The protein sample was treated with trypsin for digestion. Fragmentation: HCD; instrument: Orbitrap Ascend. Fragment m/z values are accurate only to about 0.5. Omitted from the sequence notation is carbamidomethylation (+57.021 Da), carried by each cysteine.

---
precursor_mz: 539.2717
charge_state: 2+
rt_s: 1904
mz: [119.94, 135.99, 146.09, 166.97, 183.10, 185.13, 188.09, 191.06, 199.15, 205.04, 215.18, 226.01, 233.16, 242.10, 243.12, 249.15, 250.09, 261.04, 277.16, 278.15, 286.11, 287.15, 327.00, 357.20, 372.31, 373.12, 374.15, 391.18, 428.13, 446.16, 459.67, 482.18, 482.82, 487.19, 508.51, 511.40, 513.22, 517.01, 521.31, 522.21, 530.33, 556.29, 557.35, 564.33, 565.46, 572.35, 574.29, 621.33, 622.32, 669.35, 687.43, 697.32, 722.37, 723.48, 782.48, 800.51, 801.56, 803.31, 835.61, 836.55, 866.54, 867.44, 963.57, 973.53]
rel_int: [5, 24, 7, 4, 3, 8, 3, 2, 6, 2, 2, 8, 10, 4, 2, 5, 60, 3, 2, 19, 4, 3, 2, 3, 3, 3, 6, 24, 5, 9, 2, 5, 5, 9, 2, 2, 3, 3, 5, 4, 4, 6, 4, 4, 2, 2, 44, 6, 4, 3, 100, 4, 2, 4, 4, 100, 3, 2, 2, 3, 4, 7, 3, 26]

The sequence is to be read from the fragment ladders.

The neutral mass is 1076.529 Da for the 2+ precursor at m/z 539.2717.

Series: y; read from: C-terminus; start: water plus a proton (19.018):
y 185.13: +166.11 = a gap, not read here
y 286.11: +100.98 = T
y 446.16: +160.05 = C(+57.02)
y 574.29: +128.13 = K/Q
y 687.43: +113.14 = L/I
y 800.51: +113.08 = L/I
y 963.57: +163.06 = Y
The whole peptide (MH+) lies 113.97 above the last y ion, matching N

b ladder from the N-terminus, baseline proton = 1.007:
b2 278.15: +277.14 = a gap consistent with N + Y
b3 391.18: +113.03 = L/I

These steps get as far as NYLL(K/Q)CT[166.11], leaving the gaps open. Any L could be I.

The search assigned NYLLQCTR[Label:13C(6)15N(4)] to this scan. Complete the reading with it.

Gap 166.11 -> R[Label:13C(6)15N(4)] (166.109)
The whole peptide comes to 1076.531 Da, against 1076.529 measured.

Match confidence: very strong
Marked peaks: 185.13 (y1), 286.11 (y2), 446.16 (y3), 574.29 (y4), 687.43 (y5), 800.51 (y6), 963.57 (y7), 278.15 (b2), 391.18 (b3), 556.29 (y4-18), 669.35 (y5-18), 782.48 (y6-18), 261.04 (b2-17), 373.12 (b3-18), 374.15 (b3-17), 487.19 (b4-17), 250.09 (a2), 135.99 (imm(Y)), 801.56 (y6 iso1)